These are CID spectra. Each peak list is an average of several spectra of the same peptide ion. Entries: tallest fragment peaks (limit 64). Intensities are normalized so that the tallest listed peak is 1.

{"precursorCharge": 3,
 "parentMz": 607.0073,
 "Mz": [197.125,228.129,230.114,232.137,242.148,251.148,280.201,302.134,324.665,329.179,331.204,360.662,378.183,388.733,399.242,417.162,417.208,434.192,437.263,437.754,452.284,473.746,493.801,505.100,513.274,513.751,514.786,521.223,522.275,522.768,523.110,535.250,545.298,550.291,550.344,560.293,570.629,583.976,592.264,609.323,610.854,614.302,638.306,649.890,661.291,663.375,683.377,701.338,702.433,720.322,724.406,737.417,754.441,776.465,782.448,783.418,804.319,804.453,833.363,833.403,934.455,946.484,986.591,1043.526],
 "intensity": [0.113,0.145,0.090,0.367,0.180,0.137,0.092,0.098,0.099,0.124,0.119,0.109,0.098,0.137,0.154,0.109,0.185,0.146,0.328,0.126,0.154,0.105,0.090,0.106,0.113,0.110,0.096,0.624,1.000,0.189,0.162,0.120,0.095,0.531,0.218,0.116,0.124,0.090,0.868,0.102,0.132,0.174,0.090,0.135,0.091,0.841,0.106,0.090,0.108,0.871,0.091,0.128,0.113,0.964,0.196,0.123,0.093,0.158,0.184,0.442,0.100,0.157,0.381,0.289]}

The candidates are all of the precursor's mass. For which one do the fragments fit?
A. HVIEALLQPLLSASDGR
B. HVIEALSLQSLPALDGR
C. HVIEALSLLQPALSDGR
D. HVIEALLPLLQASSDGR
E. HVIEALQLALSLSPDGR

D - HVIEALLPLLQASSDGR. b and y ions matched to peaks: 9 for A, 3 for B, 4 for C, 21 for D and 4 for E.

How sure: 99%
Explained peaks: y2 at 232.137; int LQ at 242.148; y7 2+ at 360.662; b7 2+ at 388.733; y4-NH3 at 417.162; y8 2+ at 417.208; y4 at 434.192; b8 2+ at 437.263; int PLLQ at 452.284; y9 2+ at 473.746; b9 2+ at 493.801; y10-H2O 2+ at 513.274; y10-NH3 2+ at 513.751; y5 at 521.223; y10 2+ at 522.275; y10 2+ 13C at 522.768; b5 at 550.291; b10 2+ at 550.344; y6 at 592.264; b12 2+ at 649.890; b6 at 663.375; y7 at 720.322; b7 at 776.465; y15-NH3 2+ at 783.418; y8 at 833.403; y9 at 946.484; b9 at 986.591; y10 at 1043.526